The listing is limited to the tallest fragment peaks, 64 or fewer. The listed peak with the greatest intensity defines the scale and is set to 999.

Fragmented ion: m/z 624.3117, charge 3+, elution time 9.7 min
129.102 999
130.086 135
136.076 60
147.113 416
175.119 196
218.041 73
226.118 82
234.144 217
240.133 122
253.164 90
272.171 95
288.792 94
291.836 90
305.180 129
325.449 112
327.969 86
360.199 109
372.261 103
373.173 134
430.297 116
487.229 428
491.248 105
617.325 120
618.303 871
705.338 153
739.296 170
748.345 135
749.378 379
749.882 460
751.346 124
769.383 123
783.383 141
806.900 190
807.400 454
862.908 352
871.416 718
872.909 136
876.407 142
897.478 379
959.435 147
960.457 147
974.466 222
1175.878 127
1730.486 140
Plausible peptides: {"KEDLRPSAPQQEGEASK via the M+1 peak": "90%"}
Share of listed intensity explained: 72% | Cleavages seen: 10 of 16 | From protein: Gamma-synuclein (SNCG, O76070) | Location: 97-113 | Taxon: Homo sapiens
Assigned peaks:
129.102 999 [y1-H2O]
130.086 135 [y1-NH3]
136.076 60 [?]
147.113 416 [y1]
175.119 196 [?]
218.041 73 [?]
226.118 82 [int PQ]
234.144 217 [y2]
240.133 122 [b2-H2O]
253.164 90 [?]
272.171 95 [?]
288.792 94 [?]
291.836 90 [?]
305.180 129 [y3]
325.449 112 [?]
327.969 86 [?]
360.199 109 [?]
372.261 103 [?]
373.173 134 [b3]
430.297 116 [?]
487.229 428 [y9++]
491.248 105 [y5]
617.325 120 [b11-NH3++]
618.303 871 [precursor-NH3+++]
705.338 153 [?]
739.296 170 [?]
748.345 135 [y7]
749.378 379 [y14++]
749.882 460 [y14++ 13C]
751.346 124 [?]
769.383 123 [?]
783.383 141 [b14++]
806.900 190 [y15++]
807.400 454 [y15++ 13C]
862.908 352 [y16-NH3++]
871.416 718 [y16++]
872.909 136 [?]
876.407 142 [y8]
897.478 379 [b8]
959.435 147 [?]
960.457 147 [?]
974.466 222 [?]
1175.878 127 [?]
1730.486 140 [?]

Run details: The sample material stems from Homo sapiens. Conditions of this sample: material: brain tissue, Brodmann area 39; extract: sarkosyl-insoluble fraction; clinical group: Pick's disease. The sample was digested using trypsin. Mass spectrometer: Q Exactive HF. Fragmentation method: HCD.